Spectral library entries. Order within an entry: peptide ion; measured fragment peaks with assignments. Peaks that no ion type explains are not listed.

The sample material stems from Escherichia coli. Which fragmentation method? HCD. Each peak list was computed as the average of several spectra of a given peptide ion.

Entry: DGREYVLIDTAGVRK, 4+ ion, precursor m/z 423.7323
    (129.103 49%) (y_1-H2O)
    (130.087 20%) (y_1-NH3)
    (136.076 65%) (immonium Y)
    (147.113 36%) (y_1)
    (316.199 21%) (y_6 2+)
    (329.157 13%) (b_3)
    (373.713 30%) (y_7 2+)
    (430.258 30%) (y_8 2+)
    (458.200 34%) (b_4)
    (459.307 45%) (y_4)
    (530.341 48%) (y_5)
    (593.269 41%) (a_5)
    (621.264 82%) (b_5)
    (631.393 54%) (y_6)
    (692.338 30%) (a_6)
    (720.335 51%) (b_6)
    (728.408 12%) (y_7-H2O)
    (746.418 100%) (y_7)
Reliability: secure

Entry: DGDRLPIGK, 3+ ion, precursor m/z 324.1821
    (112.087 8%) (immonium R-NH3)
    (129.102 94%) (y_1-H2O)
    (130.086 36%) (y_1-NH3)
    (145.061 9%) (a_2)
    (147.113 55%) (y_1)
    (173.055 6%) (b_2)
    (186.124 25%) (y_2-H2O)
    (187.107 11%) (y_2-NH3)
    (204.134 100%) (y_2)
    (207.640 20%) (y_4 2+)
    (222.596 6%) (b_4 2+)
    (317.218 32%) (y_3)
    (329.155 13%) (internal-GDR)
    (342.231 4%) (y_6 2+)
    (399.745 7%) (y_7 2+)
    (414.273 26%) (y_4)
    (419.247 4%) (y_8-H2O 2+)
    (426.172 19%) (b_4-H2O)
    (428.255 9%) (y_8 2+)
    (442.240 7%) (internal-GDRL)
    (444.182 31%) (b_4)
    (529.271 8%) (a_5)
    (539.256 7%) (b_5-H2O)
    (557.267 14%) (b_5)
Reliability: secure

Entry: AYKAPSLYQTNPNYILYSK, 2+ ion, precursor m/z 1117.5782
    (200.141 6%) (internal-KA)
    (207.114 13%) (a_2)
    (216.136 4%) (y_2-H2O)
    (234.146 22%) (y_2)
    (235.109 8%) (b_2)
    (280.168 4%) (internal-PSL-H2O)
    (292.167 6%) (internal-YK)
    (298.178 5%) (internal-PSL)
    (345.194 3%) (b_3-H2O)
    (363.205 18%) (b_3)
    (369.216 4%) (internal-APSL)
    (375.169 5%) (internal-PNY)
    (391.200 11%) (internal-NYI)
    (397.211 29%) (y_3)
    (406.248 4%) (a_4)
    (416.232 35%) (b_4-H2O)
    (434.243 100%) (b_4)
    (461.243 4%) (internal-PSLY)
    (488.254 6%) (internal-PNYI)
    (510.296 29%) (y_4)
    (589.302 5%) (internal-PSLYQ)
    (601.337 4%) (internal-PNYIL)
    (623.381 12%) (y_5)
    (731.414 9%) (b_7)
    (764.402 3%) (internal-PNYILY)
    (786.442 5%) (y_6)
    (806.399 5%) (b_14 2+)
    (894.478 7%) (b_8)
    (900.968 12%) (y_15 2+)
    (936.487 8%) (y_16 2+)
    (997.541 42%) (y_8)
    (1000.535 11%) (y_17 2+)
    (1022.536 5%) (b_9)
    (1108.575 4%) (prec-H2O 2+)
    (1111.584 17%) (y_9)
    (1123.584 4%) (b_10)
    (1212.634 19%) (y_10)
    (1237.631 12%) (b_11)
    (1323.670 7%) (y_11-NH3)
    (1340.694 16%) (y_11)
    (1503.760 24%) (y_12)
    (1611.794 4%) (b_14)
    (1616.843 6%) (y_13)
    (1703.881 7%) (y_14)
    (1724.880 6%) (b_15)
    (1782.933 4%) (y_15-H2O)
    (1783.915 8%) (y_15-NH3)
    (1800.941 75%) (y_15)
    (1837.968 5%) (b_16)
    (1871.978 15%) (y_16)
Reliability: secure

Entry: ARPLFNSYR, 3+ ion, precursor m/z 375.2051
    (86.097 22%) (immonium L/I)
    (87.056 7%) (immonium N)
    (112.087 2%) (immonium R-NH3)
    (120.081 100%) (immonium F)
    (136.076 15%) (immonium Y)
    (158.092 5%) (y_1-NH3)
    (175.119 20%) (y_1)
    (211.119 11%) (b_2-NH3)
    (228.146 7%) (b_2)
    (321.155 2%) (y_2-NH3)
    (325.198 2%) (b_3)
    (338.182 5%) (y_2)
    (410.287 12%) (a_4)
    (425.214 9%) (y_3)
    (438.282 24%) (b_4)
    (521.247 2%) (y_4-H2O)
    (522.230 10%) (y_4-NH3)
    (539.257 12%) (y_4)
    (557.356 4%) (a_5)
    (585.350 4%) (b_5)
    (669.299 4%) (y_5-NH3)
    (686.325 1%) (y_5)
Reliability: secure

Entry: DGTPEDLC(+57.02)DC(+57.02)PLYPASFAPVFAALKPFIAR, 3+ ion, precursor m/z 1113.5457
    (274.103 6%) (b_3)
    (342.131 42%) (internal-PED)
    (371.176 10%) (internal-C(+57.02)PL)
    (436.096 10%) (internal-C(+57.02)DC(+57.02))
    (455.214 11%) (internal-PEDL)
    (486.203 7%) (internal-DC(+57.02)PL)
    (597.216 13%) (b_6-H2O)
    (603.363 49%) (y_5)
    (615.240 8%) (internal-PEDLC(+57.02))
    (665.408 28%) (y_12 2+)
    (700.925 9%) (y_13 2+)
    (710.300 16%) (b_7-H2O)
    (728.310 7%) (b_7)
    (730.272 20%) (internal-PEDLC(+57.02)D)
    (731.458 19%) (y_6)
    (844.542 15%) (y_7)
    (902.023 50%) (y_17 2+)
    (915.581 20%) (y_8)
    (983.549 16%) (y_18 2+)
    (986.617 20%) (y_9)
    (1088.619 18%) (y_20 2+)
    (1133.690 22%) (y_10)
    (1145.385 7%) (b_10-H2O)
    (1329.810 100%) (y_12)
    (1400.839 22%) (y_13)
    (1547.908 9%) (y_14)
    (1634.939 8%) (y_15)
    (1803.042 53%) (y_17)
Reliability: secure